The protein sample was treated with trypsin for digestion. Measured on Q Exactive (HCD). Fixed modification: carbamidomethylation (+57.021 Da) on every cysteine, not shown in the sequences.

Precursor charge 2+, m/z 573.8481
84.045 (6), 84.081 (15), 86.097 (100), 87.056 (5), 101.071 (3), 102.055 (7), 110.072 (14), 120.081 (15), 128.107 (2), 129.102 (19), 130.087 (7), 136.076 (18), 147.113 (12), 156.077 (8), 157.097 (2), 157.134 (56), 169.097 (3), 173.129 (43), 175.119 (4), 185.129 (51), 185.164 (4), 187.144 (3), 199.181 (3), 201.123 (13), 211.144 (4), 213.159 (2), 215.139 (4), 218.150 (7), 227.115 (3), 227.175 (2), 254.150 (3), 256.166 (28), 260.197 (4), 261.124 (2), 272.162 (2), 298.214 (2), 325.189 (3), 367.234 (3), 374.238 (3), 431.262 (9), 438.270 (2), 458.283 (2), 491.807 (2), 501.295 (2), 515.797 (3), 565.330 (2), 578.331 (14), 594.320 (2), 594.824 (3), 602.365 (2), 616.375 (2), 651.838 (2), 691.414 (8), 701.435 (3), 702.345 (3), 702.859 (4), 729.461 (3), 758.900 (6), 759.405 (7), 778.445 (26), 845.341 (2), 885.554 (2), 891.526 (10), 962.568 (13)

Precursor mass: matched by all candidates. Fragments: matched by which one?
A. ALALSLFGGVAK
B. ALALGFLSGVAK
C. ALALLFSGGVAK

A: ALALSLFGGVAK.

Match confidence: firm
Fragment annotation: 147.113 is y1; 218.150 is y2; 374.238 is y4; 431.262 is y5; 578.331 is y6; 691.414 is y7; 778.445 is y8; 891.526 is y9; 962.568 is y10; 185.129 is b2; 256.166 is b3; 129.102 is y1-18; 130.087 is y1-17; 201.123 is y2-17; 438.270 is b5-18; 157.134 is a2; 565.330 is p-17^2; 157.097 is int GV; 254.150 is int ALS-18; 272.162 is int ALS; 298.214 is int LAL; 84.081 is imm K-17; 86.097 is imm L/I; 120.081 is imm F